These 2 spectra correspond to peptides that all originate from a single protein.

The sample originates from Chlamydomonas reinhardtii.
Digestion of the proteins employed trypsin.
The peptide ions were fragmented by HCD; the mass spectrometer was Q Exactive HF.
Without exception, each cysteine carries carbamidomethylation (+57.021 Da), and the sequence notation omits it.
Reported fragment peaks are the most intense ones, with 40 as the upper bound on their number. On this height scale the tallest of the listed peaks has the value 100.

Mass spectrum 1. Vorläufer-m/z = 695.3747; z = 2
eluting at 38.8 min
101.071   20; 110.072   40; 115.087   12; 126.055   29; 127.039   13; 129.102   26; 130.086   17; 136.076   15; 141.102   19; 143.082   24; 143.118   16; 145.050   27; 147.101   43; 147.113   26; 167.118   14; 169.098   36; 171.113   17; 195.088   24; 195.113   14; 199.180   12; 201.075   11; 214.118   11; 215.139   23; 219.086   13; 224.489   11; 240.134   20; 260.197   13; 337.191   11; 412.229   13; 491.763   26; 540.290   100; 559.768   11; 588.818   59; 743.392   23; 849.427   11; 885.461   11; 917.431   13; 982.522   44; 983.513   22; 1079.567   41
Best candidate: AAAPPPAAPAEGEIK
Match probability: 0.99
Ion assignments: y11(2+) (540.290), y12(2+) (588.818), y10 (982.522), y11 (1079.567), int. AP (169.098), y1-H2O (129.102), y10(2+) (491.763), y1 (147.113), b2 (143.082), y7 (743.392), int. AAP (240.134), int. AP-CO (141.102), y1-NH3 (130.086), int. PP-CO (167.118), int. PP (195.113), y2 (260.197), a2 (115.087), y9 (885.461), b3 (214.118)

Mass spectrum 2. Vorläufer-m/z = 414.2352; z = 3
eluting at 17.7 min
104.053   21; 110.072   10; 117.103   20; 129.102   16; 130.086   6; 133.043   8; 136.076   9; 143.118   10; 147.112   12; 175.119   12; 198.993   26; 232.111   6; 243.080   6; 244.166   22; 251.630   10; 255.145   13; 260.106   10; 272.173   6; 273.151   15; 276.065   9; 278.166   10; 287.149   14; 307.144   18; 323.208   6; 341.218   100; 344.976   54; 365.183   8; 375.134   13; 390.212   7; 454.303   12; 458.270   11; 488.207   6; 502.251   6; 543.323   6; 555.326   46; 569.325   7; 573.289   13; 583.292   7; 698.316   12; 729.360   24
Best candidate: LHHNALPSVPR
Match probability: 0.99
Ion assignments: y5 (555.326), b5(2+) (287.149), b5 (573.289), y2-NH3 (255.145), y1 (175.119), y4 (458.270), y5(2+) (278.166), imm. H (110.072), b4(2+) (251.630), b4 (502.251), y2 (272.173)

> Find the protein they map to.
Uncharacterized protein (CHLRE_03g205697v5, A0A2K3DZT4).

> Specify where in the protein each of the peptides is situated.
LHHNALPSVPR (785-795), AAAPPPAAPAEGEIK (904-918).

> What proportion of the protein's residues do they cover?
Sequence coverage: 26/1152 residues, 2%.